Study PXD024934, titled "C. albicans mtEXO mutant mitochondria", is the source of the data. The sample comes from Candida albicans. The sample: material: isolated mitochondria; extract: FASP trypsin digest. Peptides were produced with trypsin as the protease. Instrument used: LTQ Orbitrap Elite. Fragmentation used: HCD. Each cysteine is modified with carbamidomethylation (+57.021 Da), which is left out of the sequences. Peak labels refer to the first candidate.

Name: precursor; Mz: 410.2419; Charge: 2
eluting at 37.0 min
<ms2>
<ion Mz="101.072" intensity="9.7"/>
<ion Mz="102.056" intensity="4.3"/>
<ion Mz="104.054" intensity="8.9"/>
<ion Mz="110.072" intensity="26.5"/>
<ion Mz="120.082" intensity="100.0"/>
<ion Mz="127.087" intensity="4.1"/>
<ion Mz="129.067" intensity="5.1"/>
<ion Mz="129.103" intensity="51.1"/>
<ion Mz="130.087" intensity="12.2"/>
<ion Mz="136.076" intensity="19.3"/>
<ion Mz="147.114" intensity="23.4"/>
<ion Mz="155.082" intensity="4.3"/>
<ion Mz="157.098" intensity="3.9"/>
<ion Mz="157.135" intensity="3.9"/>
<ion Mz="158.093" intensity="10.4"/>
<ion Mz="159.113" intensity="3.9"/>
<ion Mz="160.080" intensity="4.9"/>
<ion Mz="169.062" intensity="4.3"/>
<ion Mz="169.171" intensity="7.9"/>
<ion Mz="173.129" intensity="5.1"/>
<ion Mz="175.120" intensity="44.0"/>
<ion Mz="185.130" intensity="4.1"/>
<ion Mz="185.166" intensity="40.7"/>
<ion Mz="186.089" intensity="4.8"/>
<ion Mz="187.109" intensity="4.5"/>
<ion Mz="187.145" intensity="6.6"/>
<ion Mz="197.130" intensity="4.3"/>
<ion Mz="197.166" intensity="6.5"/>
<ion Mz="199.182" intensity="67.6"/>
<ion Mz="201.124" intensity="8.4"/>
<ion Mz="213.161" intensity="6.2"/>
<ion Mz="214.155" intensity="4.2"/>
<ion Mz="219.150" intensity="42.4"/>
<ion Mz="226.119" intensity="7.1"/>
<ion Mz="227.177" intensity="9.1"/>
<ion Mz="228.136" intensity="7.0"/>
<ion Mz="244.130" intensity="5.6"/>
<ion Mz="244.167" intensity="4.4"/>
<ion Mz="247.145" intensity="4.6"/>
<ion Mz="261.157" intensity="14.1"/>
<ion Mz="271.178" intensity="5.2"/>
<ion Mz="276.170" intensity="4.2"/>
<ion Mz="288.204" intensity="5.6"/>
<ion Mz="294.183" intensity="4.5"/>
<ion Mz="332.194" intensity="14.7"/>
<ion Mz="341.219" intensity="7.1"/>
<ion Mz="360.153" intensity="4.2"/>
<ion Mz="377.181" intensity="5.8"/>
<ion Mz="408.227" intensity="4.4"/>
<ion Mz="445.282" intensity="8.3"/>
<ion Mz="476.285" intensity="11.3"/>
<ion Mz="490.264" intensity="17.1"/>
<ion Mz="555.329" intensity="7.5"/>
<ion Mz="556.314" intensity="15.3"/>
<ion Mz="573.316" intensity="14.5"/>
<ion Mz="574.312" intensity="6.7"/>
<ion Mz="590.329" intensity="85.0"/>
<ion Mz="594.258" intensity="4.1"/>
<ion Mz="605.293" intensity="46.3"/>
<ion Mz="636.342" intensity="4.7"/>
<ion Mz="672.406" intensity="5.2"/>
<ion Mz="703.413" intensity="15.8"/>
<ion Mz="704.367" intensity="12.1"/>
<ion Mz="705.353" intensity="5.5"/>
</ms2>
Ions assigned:
y1	147.114
y2	261.157
y3	332.194
y4	445.282
y6	672.406
b2	247.145
y1-18	129.103
y1-17	130.087
y2-17	244.130
y5-17	556.314
a2	219.150
internal-VQL	341.219
imm(Q)	101.072
imm(F)	120.082
Putative peptide: FVQLANK (firm, 99%)
Modifications: none; Molecular formula: C38H62N10O10; Theoretical neutral mass: 818.4650 Da; Precursor error: +5.1 ppm; Explained intensity: 34%; Bonds covered: 6 of 6; Protein: Dodecenoyl-CoA isomerase (ECI1, Q5A318); Residues: 293-299; Organism: Candida albicans